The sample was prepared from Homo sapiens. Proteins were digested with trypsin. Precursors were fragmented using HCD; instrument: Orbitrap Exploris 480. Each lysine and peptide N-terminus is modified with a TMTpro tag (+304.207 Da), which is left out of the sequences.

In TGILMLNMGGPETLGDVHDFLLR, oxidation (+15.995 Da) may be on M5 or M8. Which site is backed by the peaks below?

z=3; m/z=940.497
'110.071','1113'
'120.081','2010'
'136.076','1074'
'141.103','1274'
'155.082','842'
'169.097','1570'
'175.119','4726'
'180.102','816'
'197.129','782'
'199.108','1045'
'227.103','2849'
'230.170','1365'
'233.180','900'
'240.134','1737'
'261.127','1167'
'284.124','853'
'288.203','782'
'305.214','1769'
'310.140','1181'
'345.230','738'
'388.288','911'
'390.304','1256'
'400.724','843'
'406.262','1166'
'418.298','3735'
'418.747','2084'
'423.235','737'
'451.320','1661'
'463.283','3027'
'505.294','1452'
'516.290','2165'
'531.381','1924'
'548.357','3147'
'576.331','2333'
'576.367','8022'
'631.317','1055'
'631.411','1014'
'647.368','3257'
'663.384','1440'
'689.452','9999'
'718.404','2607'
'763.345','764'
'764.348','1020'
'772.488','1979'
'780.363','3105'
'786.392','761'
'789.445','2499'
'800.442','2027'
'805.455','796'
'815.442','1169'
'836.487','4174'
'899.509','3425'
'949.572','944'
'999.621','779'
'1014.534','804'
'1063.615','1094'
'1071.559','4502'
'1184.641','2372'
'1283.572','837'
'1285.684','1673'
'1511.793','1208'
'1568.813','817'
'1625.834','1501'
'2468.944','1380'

The signal assigned to b5 at 836.487, b6 at 949.572 and b7 at 1063.615 is compatible with M5 and not with M8. Result: site M5, TGILM(ox)LNMGGPETLGDVHDFLLR.

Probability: 0.99
Marked peaks:
mz,ion
110.071,Imm-H
120.081,Imm-F
155.082,internal GP
175.119,y1
199.108,internal PE-CO
227.103,internal PE
261.127,internal LM(ox)
284.124,internal GPE
288.203,y2
305.214,cleaved tag
400.724,y6++
406.262,b1
463.283,b2
548.357,y4
576.367,b3
663.384,y5
689.452,b4
772.488,b5-CH4SO
800.442,y6
836.487,b5
899.509,y7
949.572,b6
999.621,b7-CH4SO
1014.534,y8
1063.615,b7
1071.559,y9
1184.641,y10
1285.684,y11
1511.793,y13
1568.813,y14
1625.834,y15